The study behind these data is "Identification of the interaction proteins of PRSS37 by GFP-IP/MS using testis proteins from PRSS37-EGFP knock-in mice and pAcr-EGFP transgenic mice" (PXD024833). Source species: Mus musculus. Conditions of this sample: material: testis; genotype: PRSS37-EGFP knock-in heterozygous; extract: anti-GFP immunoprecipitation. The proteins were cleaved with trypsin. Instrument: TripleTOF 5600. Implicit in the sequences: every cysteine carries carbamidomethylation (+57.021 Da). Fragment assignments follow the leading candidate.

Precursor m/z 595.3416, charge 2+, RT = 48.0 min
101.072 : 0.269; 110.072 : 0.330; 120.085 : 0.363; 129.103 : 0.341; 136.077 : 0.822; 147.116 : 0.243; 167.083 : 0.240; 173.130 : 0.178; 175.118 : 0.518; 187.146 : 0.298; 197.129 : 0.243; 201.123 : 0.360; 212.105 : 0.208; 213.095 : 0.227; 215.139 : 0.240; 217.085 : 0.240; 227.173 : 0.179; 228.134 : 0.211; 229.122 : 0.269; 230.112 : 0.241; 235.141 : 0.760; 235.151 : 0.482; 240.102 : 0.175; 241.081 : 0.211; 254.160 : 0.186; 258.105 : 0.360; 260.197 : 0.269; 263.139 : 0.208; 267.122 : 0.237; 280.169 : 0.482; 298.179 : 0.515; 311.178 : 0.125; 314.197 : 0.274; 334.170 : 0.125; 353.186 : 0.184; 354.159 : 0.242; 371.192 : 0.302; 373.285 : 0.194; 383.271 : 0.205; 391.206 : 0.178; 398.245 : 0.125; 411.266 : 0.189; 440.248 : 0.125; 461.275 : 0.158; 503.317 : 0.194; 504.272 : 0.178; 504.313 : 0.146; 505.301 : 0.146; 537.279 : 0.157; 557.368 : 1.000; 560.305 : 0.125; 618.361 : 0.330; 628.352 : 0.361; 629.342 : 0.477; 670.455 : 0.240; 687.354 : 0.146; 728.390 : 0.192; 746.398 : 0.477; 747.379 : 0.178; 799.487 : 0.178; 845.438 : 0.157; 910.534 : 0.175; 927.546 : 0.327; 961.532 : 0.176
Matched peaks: 260.197 [y2 +LK] | 373.285 [y3 +I] | 557.368 [y5 +PS] | 670.455 [y6 +I] | 799.487 [y7 +E] | 927.546 [y8 +Q] | 263.139 [b2 +YV] | 129.103 [y1-H2O] | 910.534 [y8-NH3] | 505.301 [y9-NH3²⁺] | 235.141 [a2] | 371.192 [internal-QEI] | 101.072 [Imm-Q] | 136.077 [Imm-Y]
Assignment: YVQEIPSILK, 99%
Mods: none; Elemental formula: C56H92N12O16; Error: -5.7 ppm; Matched intensity: 30%; Backbone bonds with an ion: 6 of 9; Protein match: Intraflagellar transport protein 122 homolog (Ift122, E9Q9G8); Residues: 210-219; Protein's organism: Mus musculus; Neutral mass: 1188.669 Da; Order taken from the database: Y1-V2, P6-S7, L9-K10